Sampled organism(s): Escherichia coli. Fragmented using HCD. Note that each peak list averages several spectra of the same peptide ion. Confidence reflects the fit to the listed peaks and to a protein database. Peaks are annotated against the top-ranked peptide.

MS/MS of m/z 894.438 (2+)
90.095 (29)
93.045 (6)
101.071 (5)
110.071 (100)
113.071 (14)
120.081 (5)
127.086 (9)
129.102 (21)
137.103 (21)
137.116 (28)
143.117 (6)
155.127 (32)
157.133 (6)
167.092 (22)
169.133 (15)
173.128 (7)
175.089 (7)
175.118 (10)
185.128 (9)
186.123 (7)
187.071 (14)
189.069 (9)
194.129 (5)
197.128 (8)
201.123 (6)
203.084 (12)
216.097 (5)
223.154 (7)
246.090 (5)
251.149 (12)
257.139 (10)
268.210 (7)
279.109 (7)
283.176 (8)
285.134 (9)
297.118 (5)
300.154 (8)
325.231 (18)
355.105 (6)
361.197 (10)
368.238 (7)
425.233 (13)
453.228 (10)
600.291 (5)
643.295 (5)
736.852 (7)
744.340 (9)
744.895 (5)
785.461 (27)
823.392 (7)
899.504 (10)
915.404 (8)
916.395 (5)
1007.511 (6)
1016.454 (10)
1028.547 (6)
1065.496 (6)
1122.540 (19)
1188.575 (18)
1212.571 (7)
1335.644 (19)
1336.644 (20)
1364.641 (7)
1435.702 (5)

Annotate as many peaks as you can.
175.118	y1 +R
785.461	y7
899.504	y8 +N
1028.547	y9 +E
1188.575	y10 +C[+57.0215]
1335.644	y11 +F
736.852	y12++ +H
203.084	b2 +AM
453.228	b4 +LH
600.291	b5 +F
643.295	b11++
175.089	a2
425.233	a4
283.176	int. PGK
101.071	imm. Q
110.071	imm. H
120.081	imm. F
1336.644	y11 13C

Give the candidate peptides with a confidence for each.
AMLHFC[+57.0215]ENPGKIQSR (0.99)

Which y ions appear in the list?
y1, y7, y8, y9, y10, y11 and y12.

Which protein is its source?
Aerobic respiration control protein ArcA (arcA, P0A9Q1), residues 168 to 182.

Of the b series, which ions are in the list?
b2, b4, b5 and b11.